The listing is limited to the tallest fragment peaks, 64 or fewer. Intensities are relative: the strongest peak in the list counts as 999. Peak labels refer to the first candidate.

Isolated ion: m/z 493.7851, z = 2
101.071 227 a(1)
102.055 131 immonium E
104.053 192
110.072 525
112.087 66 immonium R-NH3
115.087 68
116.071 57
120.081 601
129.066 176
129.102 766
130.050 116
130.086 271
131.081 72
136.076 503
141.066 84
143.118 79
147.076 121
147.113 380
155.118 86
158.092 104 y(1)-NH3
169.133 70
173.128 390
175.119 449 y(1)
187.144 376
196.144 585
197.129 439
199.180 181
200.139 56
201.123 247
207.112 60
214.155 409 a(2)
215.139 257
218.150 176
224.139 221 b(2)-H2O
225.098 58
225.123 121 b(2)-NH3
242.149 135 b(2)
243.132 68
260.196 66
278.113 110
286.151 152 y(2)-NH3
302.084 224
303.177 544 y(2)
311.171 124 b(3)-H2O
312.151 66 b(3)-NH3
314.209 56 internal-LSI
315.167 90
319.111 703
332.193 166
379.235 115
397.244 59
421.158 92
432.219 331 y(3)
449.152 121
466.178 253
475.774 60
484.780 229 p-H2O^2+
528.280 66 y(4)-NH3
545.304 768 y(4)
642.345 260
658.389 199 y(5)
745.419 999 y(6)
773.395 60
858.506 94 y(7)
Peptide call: QLSILEQR
Confidence: high, 99%
Calculated mass: 985.5556 Da
Precursor mass error: +0.0 ppm
Source protein: V-type proton ATPase subunit H (VhaSFD, Q9V3J1)
Position in protein: 296-303
Protein's organism: Drosophila melanogaster
Precursor neutral mass: 985.556 Da

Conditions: Organism of origin: Drosophila melanogaster. The protease used was trypsin. Run on Q Exactive, fragmented with HCD.